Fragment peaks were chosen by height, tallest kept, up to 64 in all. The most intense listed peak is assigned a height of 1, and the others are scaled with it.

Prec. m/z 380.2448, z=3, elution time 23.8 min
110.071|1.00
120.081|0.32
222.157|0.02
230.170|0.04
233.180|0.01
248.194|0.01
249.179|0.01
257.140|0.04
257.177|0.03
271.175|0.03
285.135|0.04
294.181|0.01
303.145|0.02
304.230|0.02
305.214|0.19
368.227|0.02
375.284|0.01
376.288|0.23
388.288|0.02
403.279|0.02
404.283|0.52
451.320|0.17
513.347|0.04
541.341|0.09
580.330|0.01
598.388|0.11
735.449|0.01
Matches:
#1 [+304.2071]-VHARPVR, probability 45%
Measured neutral mass: 1137.713 Da
Fragment annotation:
- y5, 598.388
- y6, 735.449
- y6^2, 368.227
- b1, 404.283
- b2, 541.341
- b2^2, 271.175
- a1, 376.288
- a2, 513.347
- immonium H, 110.071
- tag ion, 305.214

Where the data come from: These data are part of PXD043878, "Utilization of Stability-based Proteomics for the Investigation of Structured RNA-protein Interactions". The sample material stems from Homo sapiens. Experimental condition: strain: LNCaP; material: nuclear lysate. The protein sample was treated with trypsin for digestion. Instrument: Orbitrap Exploris 480, HCD.